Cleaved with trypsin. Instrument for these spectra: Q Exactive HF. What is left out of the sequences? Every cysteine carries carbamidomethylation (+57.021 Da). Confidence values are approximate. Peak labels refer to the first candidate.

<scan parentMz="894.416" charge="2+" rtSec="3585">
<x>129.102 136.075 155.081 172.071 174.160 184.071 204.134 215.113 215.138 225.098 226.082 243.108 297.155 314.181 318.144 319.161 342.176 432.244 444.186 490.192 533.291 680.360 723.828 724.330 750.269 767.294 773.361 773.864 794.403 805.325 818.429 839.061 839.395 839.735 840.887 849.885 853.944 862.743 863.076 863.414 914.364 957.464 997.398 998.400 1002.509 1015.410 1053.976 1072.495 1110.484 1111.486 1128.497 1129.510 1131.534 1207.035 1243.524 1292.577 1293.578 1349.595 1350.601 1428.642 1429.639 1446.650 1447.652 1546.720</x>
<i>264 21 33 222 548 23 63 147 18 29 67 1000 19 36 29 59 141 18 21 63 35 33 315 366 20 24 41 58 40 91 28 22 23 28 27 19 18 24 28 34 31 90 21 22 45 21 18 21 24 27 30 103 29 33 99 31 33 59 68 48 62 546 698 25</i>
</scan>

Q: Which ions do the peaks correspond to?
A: 129.102 y1-H2O, 136.075 imm. Y, 155.081 int(PG), 172.071 b2, 204.134 y2, 215.113 a3, 215.138 int(TI), 225.098 b3-H2O, 226.082 b3-NH3, 243.108 b3, 314.181 a4, 318.144 int(PGY), 319.161 y3, 342.176 b4, 432.244 y4, 490.192 int(PGYGD), 533.291 y5, 680.360 y6, 723.828 y13²⁺, 724.330 y13²⁺ iso1, 773.361 y14²⁺, 773.864 y14²⁺ iso1, 794.403 y7, 957.464 y8, 1072.495 y9, 1129.510 y10, 1292.577 y11, 1293.578 y11 iso1, 1349.595 y12, 1350.601 y12 iso1, 1428.642 y13-H2O, 1429.639 y13-H2O iso1, 1446.650 y13, 1447.652 y13 iso1

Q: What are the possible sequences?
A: NGAVPGYGDYNFTIDGK
P(correct): 99%
Could also be: -

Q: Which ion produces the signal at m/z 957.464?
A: m/z 957.464 = y8; the last 8 residues (YNFTIDGK), charge 1+.